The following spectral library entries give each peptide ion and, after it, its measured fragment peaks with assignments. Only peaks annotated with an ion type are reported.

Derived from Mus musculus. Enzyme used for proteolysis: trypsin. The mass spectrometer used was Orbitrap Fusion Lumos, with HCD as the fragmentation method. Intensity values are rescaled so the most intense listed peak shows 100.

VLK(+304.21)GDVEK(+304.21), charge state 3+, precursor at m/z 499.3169
[851.479, 15][y5]  [833.467, 9][y5-H2O]  [817.512, 13][b5]
[794.459, 7][y4]  [718.443, 24][LK(+304.21)GD internal]  [704.426, 10][K(+304.21)GDV internal]
[698.939, 7][y7^2]  [679.431, 28][y3]  [642.395, 43][y6^2]
[605.359, 62][K(+304.21)GD internal]  [603.417, 5][LK(+304.21)G internal]  [580.363, 77][y2]
[562.353, 15][y2-H2O]  [451.320, 100][y1]  [340.223, 7][y3^2]
[305.215, 49][cleaved tag]  [272.124, 6][GDV internal]  [213.160, 20][b2]
[185.165, 74][a2]
Match probability: 99%

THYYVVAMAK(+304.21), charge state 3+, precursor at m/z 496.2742
[834.416, 8][b7]  [763.380, 9][b6]  [724.434, 8][y4]
[664.310, 25][b5]  [653.399, 15][y3]  [646.297, 4][b5-H2O]
[636.315, 7][a5]  [565.242, 17][b4]  [537.246, 5][a4]
[522.358, 52][y2]  [451.320, 100][y1]  [402.178, 26][b3]
[305.214, 17][cleaved tag]  [239.114, 23][b2]  [136.076, 6][Imm-Y]
[110.071, 11][Imm-H]  [104.053, 22][Imm-M]
Match probability: 99%

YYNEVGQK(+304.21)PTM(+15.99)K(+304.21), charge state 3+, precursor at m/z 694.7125
[796.459, 57][y4]  [732.458, 100][y4-CH4SO]  [717.460, 9][VGQK(+304.21) internal]
[707.424, 33][y7^2]  [675.423, 23][y7-CH4SO^2]  [618.392, 45][GQK(+304.21) internal]
[614.882, 18][y5^2]  [598.358, 7][y2]  [570.221, 14][b4]
[534.358, 18][y2-CH4SO]  [451.321, 72][y1]  [441.178, 16][b3]
[407.159, 9][YNE internal]  [398.733, 19][y4^2]  [350.205, 8][y3^2]
[343.162, 18][NEV internal]  [327.134, 26][b2]  [325.152, 9][NEV-H2O internal]
[305.214, 58][cleaved tag]  [299.139, 65][a2]  [136.076, 80][Imm-Y]
Match probability: 99%

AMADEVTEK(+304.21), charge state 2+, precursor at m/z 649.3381
[1095.594, 8][y7]  [780.478, 18][y4]  [681.412, 100][y3]
[580.363, 37][y2]  [451.320, 67][y1]  [415.183, 7][ADEV internal]
[389.148, 9][b4]  [318.112, 8][MAD internal]  [316.114, 28][ADE internal]
[305.215, 19][cleaved tag]  [274.122, 9][b3]  [203.085, 34][b2]
[175.090, 31][a2]
Match probability: 99%

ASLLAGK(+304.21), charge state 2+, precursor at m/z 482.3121
[692.463, 24][y4]  [579.379, 100][y3]  [508.342, 97][y2]
[451.320, 17][y1]  [385.245, 5][b4]  [367.235, 3][b4-H2O]
[357.249, 4][a4]  [314.208, 5][SLL internal]  [305.215, 7][cleaved tag]
[296.198, 3][SLL-H2O internal]  [272.160, 17][b3]  [254.150, 72][b3-H2O]
[227.175, 6][LL internal]  [201.123, 6][SL internal]  [199.180, 11][LL-CO internal]
[185.129, 9][LA internal]  [173.128, 4][SL-CO internal]  [159.076, 7][b2]
[157.134, 6][LA-CO internal]  [141.066, 2][b2-H2O]
Match probability: 95%